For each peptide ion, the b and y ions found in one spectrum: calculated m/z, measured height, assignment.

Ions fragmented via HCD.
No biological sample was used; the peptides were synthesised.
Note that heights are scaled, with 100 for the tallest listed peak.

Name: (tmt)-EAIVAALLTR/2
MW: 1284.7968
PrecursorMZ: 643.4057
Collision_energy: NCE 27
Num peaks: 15
175.1190 97 y1
276.1666 12 y2
359.2128 100 b1
389.2507 11 y3
430.2499 55 b2
502.3347 10 y4
543.3340 72 b3
573.3719 19 y5
743.4774 71 y7
784.4766 62 b6
856.5615 38 y8
897.5607 71 b7
927.5986 78 y9
1010.6448 39 b8
1111.6924 33 b9

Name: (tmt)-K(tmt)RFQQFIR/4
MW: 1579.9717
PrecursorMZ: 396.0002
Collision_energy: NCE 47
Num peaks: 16
175.1190 100 y1
218.1394 1 y3^2+
248.5146 5 b2^3+
288.2030 32 y2
294.2177 17 b1^2+
340.2236 4 b4^3+
372.2682 3 b2^2+
382.9098 1 b5^3+
435.2714 20 y3
445.8025 14 b3^2+
509.8317 6 b4^2+
563.3300 7 y4
573.8610 1 b5^2+
587.4281 2 b1
691.3886 2 y5
838.4570 5 y6

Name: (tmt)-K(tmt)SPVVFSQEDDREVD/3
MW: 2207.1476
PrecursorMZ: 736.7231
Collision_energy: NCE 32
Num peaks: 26
134.0448 2 y1
233.1132 3 y2
294.2177 9 b1^2+
337.7337 34 b2^2+
386.2601 6 b3^2+
435.7943 100 b4^2+
485.3285 87 b5^2+
518.2569 36 y4
558.8627 37 b6^2+
587.4281 12 b1
602.3787 19 b7^2+
633.2839 54 y5
666.4080 13 b8^2+
674.4601 9 b2
730.9293 9 b9^2+
748.3108 12 y6
788.4427 31 b10^2+
845.9562 17 b11^2+
870.5813 10 b4
877.3534 9 y7
969.6497 7 b5
1005.4120 7 y8
1092.4440 21 y9
1239.5125 23 y10
1338.5808 11 y11
1534.7020 3 y13

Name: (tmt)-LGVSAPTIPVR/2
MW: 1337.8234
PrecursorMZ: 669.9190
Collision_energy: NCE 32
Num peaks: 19
175.1190 63 y1
341.7159 2 y6^2+
343.2543 54 b1
371.2401 32 y3
400.2757 31 b2
484.3242 5 y4
499.3441 39 b3
585.3719 3 y5
586.3762 26 b4
657.4133 60 b5
682.4246 34 y6
753.4617 20 y7
754.4661 6 b6
840.4938 57 y8
855.5137 39 b7
939.5622 16 y9
968.5978 61 b8
996.5837 100 y10
1164.7190 21 b10

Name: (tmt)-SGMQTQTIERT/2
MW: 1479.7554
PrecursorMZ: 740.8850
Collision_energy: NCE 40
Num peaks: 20
120.0655 6 y1
276.1666 76 y2
317.2022 44 b1
374.2237 51 b2
405.2092 15 y3
505.2642 85 b3
518.2933 20 y4
619.3409 12 y5
633.3228 100 b4
681.3559 17 b10^2+
734.3704 43 b5
747.3995 19 y6
848.4472 13 y7
862.4290 43 b6
963.4767 33 b7
976.5058 9 y8
1076.5608 8 b8
1107.5463 5 y9
1164.5677 18 y10
1205.6034 17 b9

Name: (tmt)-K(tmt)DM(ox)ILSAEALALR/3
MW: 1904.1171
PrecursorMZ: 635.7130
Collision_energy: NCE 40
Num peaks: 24
175.1190 44 y1
272.1843 1 y5^2+
288.2030 4 y2
294.2177 5 b1^2+
351.7312 100 b2^2+
425.2489 11 b3^2+
481.7909 6 b4^2+
538.3329 5 b5^2+
543.3613 22 y5
581.8489 5 b6^2+
587.4281 2 b1
617.3675 6 b7^2+
672.4039 9 y6
681.8888 14 b8^2+
702.4550 5 b2
717.4073 11 b9^2+
743.4410 14 y7
773.9494 2 b10^2+
809.4680 1 b11^2+
830.4730 34 y8
849.4904 1 b3
866.0099 1 b12^2+
943.5571 22 y9
1056.6411 9 y10

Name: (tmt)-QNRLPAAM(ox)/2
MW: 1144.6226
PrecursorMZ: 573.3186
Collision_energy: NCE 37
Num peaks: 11
166.0532 83 y1
237.0903 33 y2
358.2288 33 b1
371.2321 17 b4^2+
405.1802 33 y4
419.7585 50 b5^2+
455.2770 83 b6^2+
490.7956 100 b7^2+
628.3728 33 b3
909.5468 17 b6
980.5839 17 b7

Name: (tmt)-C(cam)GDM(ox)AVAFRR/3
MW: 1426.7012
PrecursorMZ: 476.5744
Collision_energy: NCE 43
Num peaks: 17
166.1137 1 y2^2+
175.1190 82 y1
239.6479 3 y3^2+
275.1664 10 y4^2+
324.7007 12 y5^2+
331.2201 3 y2
360.2192 17 y6^2+
390.2009 18 b1
433.7369 2 y7^2+
447.2223 16 b2
478.2885 7 y3
549.3256 16 y4
562.2493 100 b3
648.3940 5 y5
709.2847 7 b4
719.4311 2 y6
780.3218 3 b5

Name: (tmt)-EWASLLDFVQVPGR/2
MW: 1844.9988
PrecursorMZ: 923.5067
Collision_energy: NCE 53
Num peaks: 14
175.1190 44 y1
232.1404 4 y2
329.1932 39 y3
359.2128 100 b1
428.2616 7 y4
545.2921 31 b2
556.3202 2 y5
616.3292 26 b3
655.3886 1 y6
703.3613 29 b4
802.4570 5 y7
816.4453 9 b5
929.5294 2 b6
1044.5563 10 b7

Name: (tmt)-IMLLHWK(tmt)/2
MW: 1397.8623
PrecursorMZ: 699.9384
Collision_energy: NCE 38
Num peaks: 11
343.2543 41 b1
376.2757 72 y1
474.2948 75 b2
528.8149 2 y6^2+
562.3550 60 y2
587.3788 100 b3
812.4980 16 y4
837.5218 19 b5
925.5821 7 y5
1023.6011 3 b6
1056.6226 15 y6

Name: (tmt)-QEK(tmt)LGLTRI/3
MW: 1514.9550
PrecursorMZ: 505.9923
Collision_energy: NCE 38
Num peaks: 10
358.2288 20 b1
422.7683 40 b3^2+
479.3103 30 b4^2+
487.2714 20 b2
507.8210 100 b5^2+
515.3527 20 y7^2+
559.3562 20 y5
564.3631 70 b6^2+
579.8740 20 y8^2+
614.8869 50 b7^2+

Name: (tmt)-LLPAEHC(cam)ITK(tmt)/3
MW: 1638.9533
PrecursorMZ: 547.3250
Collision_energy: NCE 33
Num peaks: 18
343.2543 12 b1
375.7227 7 y4^2+
376.2757 31 y1
444.2522 43 y5^2+
445.7685 64 b6^2+
456.3383 38 b2
477.3234 90 y2
525.7838 57 b7^2+
582.3259 13 b8^2+
590.4075 85 y3
592.8184 9 y8^2+
624.4282 20 b4
632.8497 4 b9^2+
649.3604 5 y9^2+
750.4381 72 y4
753.4708 100 b5
887.4970 8 y5
890.5297 8 b6

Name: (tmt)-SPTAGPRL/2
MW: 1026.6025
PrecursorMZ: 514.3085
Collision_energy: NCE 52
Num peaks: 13
132.1019 3 y1
288.2030 5 y2
317.2022 100 b1
385.2558 7 y3
414.2550 2 b2
442.2773 6 y4
448.7612 1 b7^2+
513.3143 7 y5
515.3027 38 b3
586.3398 21 b4
614.3621 5 y6
643.3613 19 b5
711.4148 7 y7